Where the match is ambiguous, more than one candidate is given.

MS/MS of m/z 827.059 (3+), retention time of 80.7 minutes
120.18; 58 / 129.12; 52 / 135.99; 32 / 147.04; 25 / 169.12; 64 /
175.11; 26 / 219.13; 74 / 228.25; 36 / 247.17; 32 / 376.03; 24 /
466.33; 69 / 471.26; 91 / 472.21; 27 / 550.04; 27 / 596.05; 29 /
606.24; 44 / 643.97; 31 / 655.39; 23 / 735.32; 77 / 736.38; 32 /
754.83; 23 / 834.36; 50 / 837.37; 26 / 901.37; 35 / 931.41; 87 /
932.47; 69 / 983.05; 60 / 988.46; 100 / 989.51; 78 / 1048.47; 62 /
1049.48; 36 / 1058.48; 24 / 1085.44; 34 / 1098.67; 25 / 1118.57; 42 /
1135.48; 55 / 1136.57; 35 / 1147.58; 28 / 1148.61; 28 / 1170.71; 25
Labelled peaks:
- 175.11: y1
- 606.24: y5
- 735.32: y6
- 834.36: y7
- 931.41: y8
- 466.33: y8^2
- 988.46: y9
- 1135.48: y10
- 247.17: b2
- 376.03: b3
- 1058.48: b8
- 219.13: a2
- 120.18: imm F
- 135.99: imm Y
- 736.38: y6 iso1
- 989.51: y9 iso1
- 1136.57: y10 iso1
Call: VFEEYKDFGTQFGPVECLNTR - 99%
Chemical formula: C112H163N27O35S
Protein match: Pyruvate carboxylase (pc.L, A0A974D4L2)
Protein's organism: Xenopus laevis
Observed mass: 2478.155 Da
Order not shown by the fragments: V1-F2, E4-F8, G9-Q11, C17-T20

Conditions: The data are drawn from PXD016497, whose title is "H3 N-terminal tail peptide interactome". Species: Xenopus laevis. Sample details: material: egg extract; extract: biotinylated H3.3 N-terminal tail peptide pull-down, streptavidin beads. The protease used was trypsin. Fragment spectra were generated by HCD and measured on Orbitrap Fusion. Fragment m/z values are accurate only to about 0.5.